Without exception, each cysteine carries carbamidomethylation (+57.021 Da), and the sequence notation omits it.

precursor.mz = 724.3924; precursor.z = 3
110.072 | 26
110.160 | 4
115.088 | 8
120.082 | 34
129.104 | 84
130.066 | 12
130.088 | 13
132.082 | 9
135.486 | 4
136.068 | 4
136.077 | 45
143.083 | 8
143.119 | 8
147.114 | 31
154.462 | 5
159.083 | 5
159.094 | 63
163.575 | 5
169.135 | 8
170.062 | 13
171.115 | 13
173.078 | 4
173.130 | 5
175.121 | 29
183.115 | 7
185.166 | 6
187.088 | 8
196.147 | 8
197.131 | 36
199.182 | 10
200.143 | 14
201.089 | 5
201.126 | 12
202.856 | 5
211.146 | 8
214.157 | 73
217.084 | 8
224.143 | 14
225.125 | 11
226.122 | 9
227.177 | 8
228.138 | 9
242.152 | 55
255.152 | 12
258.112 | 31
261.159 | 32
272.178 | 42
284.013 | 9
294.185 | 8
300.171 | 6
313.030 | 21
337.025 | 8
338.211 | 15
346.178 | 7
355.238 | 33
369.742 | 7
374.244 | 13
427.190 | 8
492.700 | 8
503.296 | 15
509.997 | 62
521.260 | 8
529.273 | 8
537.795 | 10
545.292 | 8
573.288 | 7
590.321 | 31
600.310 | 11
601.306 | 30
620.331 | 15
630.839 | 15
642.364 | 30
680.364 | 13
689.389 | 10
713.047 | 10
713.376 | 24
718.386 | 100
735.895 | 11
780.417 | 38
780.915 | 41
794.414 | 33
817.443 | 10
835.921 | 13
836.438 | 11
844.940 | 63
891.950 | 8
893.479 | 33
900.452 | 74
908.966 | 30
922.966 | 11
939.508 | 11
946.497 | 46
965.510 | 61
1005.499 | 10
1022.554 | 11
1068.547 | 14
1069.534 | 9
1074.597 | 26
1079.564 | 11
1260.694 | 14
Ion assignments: 147.114 = y1 +K, 261.159 = y2 +N, 374.244 = y3 +L, 590.321 = y5 +SE, 689.389 = y6 +V, 817.443 = y7 +Q, 946.497 = y8 +E, 1074.597 = y9 +K, 537.795 = y9(2+), 630.839 = y10(2+) +W, 780.417 = y13(2+) +AEV, 844.940 = y14(2+) +E, 908.966 = y15(2+) +Q, 965.510 = y16(2+) +L, 242.152 = b2 +QL, 355.238 = b3 +L, 129.104 = y1-18, 130.088 = y1-17, 573.288 = y5-17, 735.895 = y12-18(2+), 835.921 = y14-18(2+), 900.452 = y15-17(2+), 224.143 = b2-18, 225.125 = b2-17, 338.211 = b3-17, 794.414 = b7-18, 893.479 = b8-18, 1079.564 = b9-18, 214.157 = a2, 718.386 = precursor-18(3+), 199.182 = int(LL-28), 200.143 = int(QV-28), 201.089 = int(EA), 217.084 = int(SE), 227.177 = int(LL), 228.138 = int(QV), 258.112 = int(QE), 159.094 = imm W, 780.915 = y13(2+) 13C
First choice: QLLQEAEVWKEQVSELNK
How sure: 90%
Theoretical neutral mass: 2170.1270 Da
Share of listed intensity explained: 59%
Observed mass: 2170.155 Da
Order not shown by the fragments: Q1-L2, A6-V8, S14-E15

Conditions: Sample from Homo sapiens. Digest: trypsin. Frag. method: HCD.